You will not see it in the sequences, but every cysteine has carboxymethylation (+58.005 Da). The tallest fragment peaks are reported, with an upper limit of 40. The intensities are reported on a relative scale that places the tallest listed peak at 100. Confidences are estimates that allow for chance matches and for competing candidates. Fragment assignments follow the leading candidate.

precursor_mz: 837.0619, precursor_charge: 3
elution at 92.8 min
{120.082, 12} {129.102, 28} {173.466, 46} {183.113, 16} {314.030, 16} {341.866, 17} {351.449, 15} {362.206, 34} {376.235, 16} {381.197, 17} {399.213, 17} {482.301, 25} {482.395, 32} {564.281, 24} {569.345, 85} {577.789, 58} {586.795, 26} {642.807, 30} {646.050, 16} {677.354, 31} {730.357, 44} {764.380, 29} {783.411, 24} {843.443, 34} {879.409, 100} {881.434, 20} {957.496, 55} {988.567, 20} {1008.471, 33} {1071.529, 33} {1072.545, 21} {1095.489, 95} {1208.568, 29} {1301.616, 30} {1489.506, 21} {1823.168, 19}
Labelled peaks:
879.409: y8
1095.489: y10
569.345: b5
577.789: b10-18(2+)
957.496: b8
730.357: b6
362.206: y3
843.443: b7
1071.529: b9
677.354: y6
1301.616: b11
642.807: b11-17(2+)
1208.568: y11
764.380: y7
129.102: y1-18
586.795: b10(2+)
Best hit: RAELVCLNNTEISEN[Deamidated]SSDLSQK
ID confidence: 99%
Modifications: deamidation on N15
Theoretical neutral mass: 2508.1650 Da
Precursor mass error: -0.4 ppm
Share of listed intensity explained: 63%
Cleavages seen: 12 of 21
Protein: Ankycorbin (RAI14, Q9P0K7)
Protein positions: 463-484

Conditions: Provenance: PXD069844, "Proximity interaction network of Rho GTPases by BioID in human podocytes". The sample material stems from Homo sapiens. Recorded for this sample: material: immortalized podocytes, streptavidin pulldown; treatment: BioID bait Cdc42; genotype: wild type. Digest: trypsin. Acquired on Orbitrap Fusion.